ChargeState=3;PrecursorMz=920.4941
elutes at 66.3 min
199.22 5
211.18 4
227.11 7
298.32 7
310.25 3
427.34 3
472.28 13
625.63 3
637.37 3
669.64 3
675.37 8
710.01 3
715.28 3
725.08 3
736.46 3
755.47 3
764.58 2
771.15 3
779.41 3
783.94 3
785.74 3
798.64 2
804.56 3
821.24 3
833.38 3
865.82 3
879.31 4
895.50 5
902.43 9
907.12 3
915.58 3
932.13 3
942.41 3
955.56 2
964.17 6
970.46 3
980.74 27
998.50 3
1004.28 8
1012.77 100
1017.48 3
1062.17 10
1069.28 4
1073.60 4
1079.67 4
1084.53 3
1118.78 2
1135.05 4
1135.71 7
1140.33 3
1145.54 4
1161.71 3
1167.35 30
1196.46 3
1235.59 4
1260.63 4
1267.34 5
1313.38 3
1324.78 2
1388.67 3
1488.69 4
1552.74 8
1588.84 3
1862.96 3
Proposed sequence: LLAEPLVPPQLTVKDFYM[+15.9949]TDPISR, 99%
Elemental formula: C127H203N29O37S; Error: -0.4 ppm; Protein: NADH-ubiquinone oxidoreductase 75 kDa subunit, mitochondrial (NDUFS1, A0ABM5EMY0); Position in protein: 680-703
Interpreted peaks:
- 472.28: y4
- 998.50: y8
- 1145.54: y9
- 1260.63: y10
- 1388.67: y11
- 1588.84: y13
- 915.58: y15^2
- 964.17: y16^2
- 1012.77: y17^2
- 1062.17: y18^2
- 1118.78: y19^2
- 1167.35: y20^2
- 1267.34: y22^2
- 227.11: b2
- 298.32: b3
- 427.34: b4
- 637.37: b6
- 736.46: b7
- 833.38: b8
- 980.74: y8-H2O
- 199.22: a2
- 902.43: a9

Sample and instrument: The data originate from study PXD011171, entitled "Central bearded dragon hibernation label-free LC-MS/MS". The material is from Pogona vitticeps. Enzyme: trypsin. Mass spectrometer: Orbitrap Fusion Lumos. Fragment tolerance: 0.5 m/z.